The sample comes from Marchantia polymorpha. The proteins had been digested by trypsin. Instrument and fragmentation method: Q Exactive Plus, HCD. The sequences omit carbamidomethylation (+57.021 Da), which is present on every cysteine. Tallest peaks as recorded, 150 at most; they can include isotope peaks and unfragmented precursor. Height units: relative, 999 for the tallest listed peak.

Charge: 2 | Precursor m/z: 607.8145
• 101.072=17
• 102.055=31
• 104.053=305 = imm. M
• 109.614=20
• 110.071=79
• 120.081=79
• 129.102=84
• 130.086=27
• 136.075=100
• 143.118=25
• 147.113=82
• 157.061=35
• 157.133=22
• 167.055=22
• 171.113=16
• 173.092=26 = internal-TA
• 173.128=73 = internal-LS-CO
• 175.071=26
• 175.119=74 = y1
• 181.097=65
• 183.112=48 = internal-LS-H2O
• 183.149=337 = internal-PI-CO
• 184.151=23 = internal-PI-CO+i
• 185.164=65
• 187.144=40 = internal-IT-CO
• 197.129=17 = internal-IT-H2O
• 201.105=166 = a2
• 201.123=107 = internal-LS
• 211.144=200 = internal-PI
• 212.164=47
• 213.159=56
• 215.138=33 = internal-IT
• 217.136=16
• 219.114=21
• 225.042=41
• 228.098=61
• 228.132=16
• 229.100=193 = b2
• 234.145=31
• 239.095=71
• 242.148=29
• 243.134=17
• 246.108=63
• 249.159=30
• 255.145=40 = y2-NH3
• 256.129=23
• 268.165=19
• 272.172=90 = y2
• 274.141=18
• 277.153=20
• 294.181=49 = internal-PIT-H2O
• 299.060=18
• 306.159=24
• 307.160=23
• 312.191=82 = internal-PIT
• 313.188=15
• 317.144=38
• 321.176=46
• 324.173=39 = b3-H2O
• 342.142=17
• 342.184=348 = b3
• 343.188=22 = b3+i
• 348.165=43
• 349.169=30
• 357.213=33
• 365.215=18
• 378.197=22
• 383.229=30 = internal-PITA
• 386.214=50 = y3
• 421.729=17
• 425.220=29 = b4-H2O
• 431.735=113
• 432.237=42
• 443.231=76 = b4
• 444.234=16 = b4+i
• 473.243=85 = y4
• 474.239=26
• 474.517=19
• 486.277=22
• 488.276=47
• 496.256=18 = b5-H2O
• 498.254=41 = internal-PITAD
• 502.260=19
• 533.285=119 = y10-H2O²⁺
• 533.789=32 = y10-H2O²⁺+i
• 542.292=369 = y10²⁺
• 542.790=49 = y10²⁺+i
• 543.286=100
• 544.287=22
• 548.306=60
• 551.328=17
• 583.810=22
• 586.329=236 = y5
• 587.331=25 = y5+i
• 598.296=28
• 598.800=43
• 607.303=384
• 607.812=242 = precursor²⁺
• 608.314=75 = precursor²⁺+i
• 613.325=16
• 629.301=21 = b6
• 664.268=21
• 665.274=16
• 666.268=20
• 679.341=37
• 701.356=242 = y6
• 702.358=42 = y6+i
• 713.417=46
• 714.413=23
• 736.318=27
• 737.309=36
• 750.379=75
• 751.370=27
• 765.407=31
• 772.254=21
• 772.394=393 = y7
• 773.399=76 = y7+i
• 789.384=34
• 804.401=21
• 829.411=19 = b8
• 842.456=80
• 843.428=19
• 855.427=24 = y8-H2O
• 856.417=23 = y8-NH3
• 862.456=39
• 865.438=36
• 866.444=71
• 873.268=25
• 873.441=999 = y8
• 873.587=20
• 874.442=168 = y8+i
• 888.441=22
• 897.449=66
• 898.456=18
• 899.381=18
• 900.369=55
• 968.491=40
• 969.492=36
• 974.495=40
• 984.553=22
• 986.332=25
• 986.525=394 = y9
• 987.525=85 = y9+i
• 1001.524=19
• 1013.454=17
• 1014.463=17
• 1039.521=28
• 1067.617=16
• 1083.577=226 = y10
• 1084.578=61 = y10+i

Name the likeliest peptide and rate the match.
MPITADLSNPR, 99%